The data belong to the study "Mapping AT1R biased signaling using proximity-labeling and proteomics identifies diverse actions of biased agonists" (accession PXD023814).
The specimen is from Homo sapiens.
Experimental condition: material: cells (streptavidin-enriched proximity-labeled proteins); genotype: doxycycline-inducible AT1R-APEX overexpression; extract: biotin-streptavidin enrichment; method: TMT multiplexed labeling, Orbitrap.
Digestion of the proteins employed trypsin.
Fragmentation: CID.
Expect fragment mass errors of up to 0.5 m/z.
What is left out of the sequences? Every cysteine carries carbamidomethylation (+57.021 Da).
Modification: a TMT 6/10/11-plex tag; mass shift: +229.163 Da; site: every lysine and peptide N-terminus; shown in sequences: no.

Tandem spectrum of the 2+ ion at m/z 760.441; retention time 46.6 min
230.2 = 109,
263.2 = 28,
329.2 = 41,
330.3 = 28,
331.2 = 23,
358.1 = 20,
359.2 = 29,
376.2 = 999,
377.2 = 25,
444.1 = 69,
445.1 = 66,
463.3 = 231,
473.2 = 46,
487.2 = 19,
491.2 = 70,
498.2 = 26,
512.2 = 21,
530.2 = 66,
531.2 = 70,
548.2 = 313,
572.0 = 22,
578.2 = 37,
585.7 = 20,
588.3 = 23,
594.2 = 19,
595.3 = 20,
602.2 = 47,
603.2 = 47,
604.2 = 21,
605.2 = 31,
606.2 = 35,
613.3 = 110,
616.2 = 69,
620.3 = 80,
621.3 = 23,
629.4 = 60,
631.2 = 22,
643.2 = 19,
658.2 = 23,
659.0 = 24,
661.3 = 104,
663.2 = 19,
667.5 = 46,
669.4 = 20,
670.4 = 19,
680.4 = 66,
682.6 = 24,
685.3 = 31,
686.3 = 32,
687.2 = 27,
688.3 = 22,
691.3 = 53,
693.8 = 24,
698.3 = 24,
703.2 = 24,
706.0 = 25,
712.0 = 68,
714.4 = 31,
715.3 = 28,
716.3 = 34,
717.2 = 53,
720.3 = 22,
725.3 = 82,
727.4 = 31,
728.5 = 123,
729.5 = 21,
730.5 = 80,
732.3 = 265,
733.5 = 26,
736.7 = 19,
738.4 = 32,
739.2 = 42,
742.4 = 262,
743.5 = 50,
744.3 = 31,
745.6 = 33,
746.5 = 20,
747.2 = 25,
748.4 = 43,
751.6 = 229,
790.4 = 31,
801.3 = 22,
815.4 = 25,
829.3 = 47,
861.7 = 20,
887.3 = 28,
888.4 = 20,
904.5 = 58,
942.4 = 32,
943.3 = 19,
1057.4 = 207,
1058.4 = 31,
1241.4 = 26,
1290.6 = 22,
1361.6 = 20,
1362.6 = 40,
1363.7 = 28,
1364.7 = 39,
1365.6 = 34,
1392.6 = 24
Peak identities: y(1) at 376.2, y(2) at 463.3, y(3) at 578.2, y(4) at 691.3, y(5) at 790.4, y(6) at 904.5, b(3) at 487.2, b(4) at 616.2, b(5) at 730.5, b(6) at 829.3, b(7) at 942.4, b(8) at 1057.4, y(1)-17 at 359.2, a(4) at 588.3, precursor-18(2+) at 751.6, y(1)+i at 377.2, b(7)+i at 943.3, b(8)+i at 1058.4
Sequence: GSLENVLDSK [confident]
Monoisotopic mass: 1518.8659 Da; Matched intensity: 37%; Bonds covered: 7 of 9; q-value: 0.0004; Protein: Ubiquitin carboxyl-terminal hydrolase 8 (USP8, P40818); Location: 152-161; Species: Homo sapiens; Stretches of unproven order: G1-L3